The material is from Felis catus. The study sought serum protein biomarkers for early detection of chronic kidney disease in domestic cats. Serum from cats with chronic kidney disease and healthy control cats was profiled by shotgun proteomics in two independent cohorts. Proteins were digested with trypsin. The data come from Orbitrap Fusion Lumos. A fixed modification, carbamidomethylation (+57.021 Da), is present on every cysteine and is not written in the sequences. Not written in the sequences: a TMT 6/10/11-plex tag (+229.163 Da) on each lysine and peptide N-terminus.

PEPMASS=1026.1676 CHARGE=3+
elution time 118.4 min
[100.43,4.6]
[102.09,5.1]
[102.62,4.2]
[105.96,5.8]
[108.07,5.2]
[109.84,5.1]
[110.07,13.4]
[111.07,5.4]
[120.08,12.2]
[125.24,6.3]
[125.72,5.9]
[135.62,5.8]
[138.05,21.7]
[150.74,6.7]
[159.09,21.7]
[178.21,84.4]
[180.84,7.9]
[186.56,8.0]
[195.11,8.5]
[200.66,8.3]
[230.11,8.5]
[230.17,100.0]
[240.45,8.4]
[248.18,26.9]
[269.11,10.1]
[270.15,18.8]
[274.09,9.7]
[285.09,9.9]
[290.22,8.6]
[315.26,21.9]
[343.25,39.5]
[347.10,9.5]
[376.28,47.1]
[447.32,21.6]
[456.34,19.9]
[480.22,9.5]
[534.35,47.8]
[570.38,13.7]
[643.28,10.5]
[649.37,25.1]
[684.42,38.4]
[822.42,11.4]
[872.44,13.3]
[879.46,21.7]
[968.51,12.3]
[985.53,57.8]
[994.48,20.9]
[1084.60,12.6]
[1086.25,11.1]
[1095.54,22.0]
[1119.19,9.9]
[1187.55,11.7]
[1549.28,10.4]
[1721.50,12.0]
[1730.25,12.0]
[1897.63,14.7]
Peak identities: 376.28 (y1+), 447.32 (y2+), 534.35 (y3+), 649.37 (y4+), 879.46 (y6+), 994.48 (y7+), 1095.54 (y8+), 343.25 (b1+), 456.34 (b2+), 570.38 (b3+), 684.42 (b4+), 985.53 (b6+), 1084.60 (b7+), 968.51 (b6-NH3+), 315.26 (a1+), 347.10 (internal CAD), 120.08 (Imm-F), 159.09 (Imm-W), 230.17 (cleaved tag)
Top hit: LLNNWDVCADM(+15.99)VGTFTDTEDSAK - 90%
Mods: oxidation on M11; Elemental formula: C126[13C]8H208N30[15N]2O46S2; Calculated monoisotopic mass: 3075.4571 Da; Precursor mass error: +7.8 ppm; Organism: Felis catus; Neutral mass: 3075.481 Da; Order not shown by the fragments: W5-D6, C8-F15, T18-E19